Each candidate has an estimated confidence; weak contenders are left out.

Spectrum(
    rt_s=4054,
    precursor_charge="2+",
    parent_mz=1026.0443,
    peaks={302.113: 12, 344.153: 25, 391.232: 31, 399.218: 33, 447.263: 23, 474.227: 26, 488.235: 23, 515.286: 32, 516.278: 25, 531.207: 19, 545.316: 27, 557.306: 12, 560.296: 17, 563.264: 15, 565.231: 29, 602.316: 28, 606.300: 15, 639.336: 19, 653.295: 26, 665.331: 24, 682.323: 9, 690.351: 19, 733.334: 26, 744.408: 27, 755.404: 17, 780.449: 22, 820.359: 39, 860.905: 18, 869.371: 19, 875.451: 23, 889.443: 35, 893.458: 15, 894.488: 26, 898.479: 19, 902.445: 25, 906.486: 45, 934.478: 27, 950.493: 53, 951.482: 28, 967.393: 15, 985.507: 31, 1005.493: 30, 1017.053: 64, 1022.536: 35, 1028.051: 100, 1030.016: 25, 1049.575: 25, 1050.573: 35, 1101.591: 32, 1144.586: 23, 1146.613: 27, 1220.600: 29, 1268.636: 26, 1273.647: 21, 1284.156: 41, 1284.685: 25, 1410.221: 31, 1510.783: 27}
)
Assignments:
- 893.458: y8
- 950.493: y9
- 1049.575: y10
- 1510.783: y14
- 889.443: b9
- 1101.591: b11
- 1273.647: b13
- 875.451: y8-H2O
- 516.278: y10-H2O(2+)
- 690.351: y13-NH3(2+)
- 985.507: b10-NH3
- 1017.053: parent-H2O(2+)
- 447.263: SFLV internal
Peptide candidates:
* ALGALDNSFLVGDSGIQVFK | fair
Neutral mass: 2050.074 Da

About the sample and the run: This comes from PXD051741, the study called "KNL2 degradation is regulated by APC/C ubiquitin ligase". The specimen is from Arabidopsis thaliana. Sample conditions: extract: IgG bead affinity purification, in-gel tryptic digest. The sample was digested using trypsin. The mass spectrometer was maXis.